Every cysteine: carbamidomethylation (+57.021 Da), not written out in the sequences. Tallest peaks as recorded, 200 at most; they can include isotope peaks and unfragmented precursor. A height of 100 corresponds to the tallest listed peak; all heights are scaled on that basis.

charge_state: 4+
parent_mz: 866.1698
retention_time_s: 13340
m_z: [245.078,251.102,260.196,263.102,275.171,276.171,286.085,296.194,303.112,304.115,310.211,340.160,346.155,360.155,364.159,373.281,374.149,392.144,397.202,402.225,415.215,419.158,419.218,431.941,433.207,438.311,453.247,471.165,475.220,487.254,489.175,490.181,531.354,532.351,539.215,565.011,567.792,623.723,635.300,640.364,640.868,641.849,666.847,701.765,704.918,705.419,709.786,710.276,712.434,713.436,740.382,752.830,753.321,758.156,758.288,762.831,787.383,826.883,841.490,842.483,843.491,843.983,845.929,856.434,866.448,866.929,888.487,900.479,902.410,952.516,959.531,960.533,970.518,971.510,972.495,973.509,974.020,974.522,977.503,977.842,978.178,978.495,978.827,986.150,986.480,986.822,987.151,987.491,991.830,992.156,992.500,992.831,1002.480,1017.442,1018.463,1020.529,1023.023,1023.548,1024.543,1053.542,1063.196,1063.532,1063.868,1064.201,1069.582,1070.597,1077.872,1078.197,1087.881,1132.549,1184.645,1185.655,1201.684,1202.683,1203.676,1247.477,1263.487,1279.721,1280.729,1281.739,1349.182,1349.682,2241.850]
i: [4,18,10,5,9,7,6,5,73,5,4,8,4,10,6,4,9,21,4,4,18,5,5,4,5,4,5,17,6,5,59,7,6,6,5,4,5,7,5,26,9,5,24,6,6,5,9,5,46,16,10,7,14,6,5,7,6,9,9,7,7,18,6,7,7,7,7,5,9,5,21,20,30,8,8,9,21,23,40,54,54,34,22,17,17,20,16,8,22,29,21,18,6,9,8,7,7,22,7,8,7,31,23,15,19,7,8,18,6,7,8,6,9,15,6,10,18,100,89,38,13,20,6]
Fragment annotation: 260.196 = y2, 303.112 = b3, 304.115 = b3 M+1, 310.211 = int(PLV), 340.160 = int(PQN), 346.155 = a4, 364.159 = int(PHE), 373.281 = y3, 374.149 = b4, 392.144 = int(FDE), 453.247 = int(PQNL), 471.165 = b5-H2O, 489.175 = b5, 490.181 = b5 M+1, 539.215 = int(FDEF), 640.364 = y11^2, 640.868 = y11^2 M+1, 712.434 = y6, 713.436 = y6 M+1, 758.288 = int(PHECYA), 952.516 = y8-H2O, 970.518 = y8, 973.509 = y16^2, 991.830 = y24^3, 992.156 = y24^3 M+1, 1069.582 = y9, 1279.721 = y11, 1280.729 = y11 M+1, 1281.739 = y11 M+2
Peptide call: CAAADPHECYAK(carb)VFDEFKPLVEEPQNLIK
Estimated confidence: fair, 75%
Other contenders: CAAADPHECYAKVFDEFK(carb)PLVEEPQNLIK - speculative, 15%
The peaks do not settle the modification site.
Protein match: Albumin (ALB, P02768) | Taxon: Homo sapiens

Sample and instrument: Source species: Homo sapiens. Sample details: strain: LoVo. Ion dissociation was performed by HCD.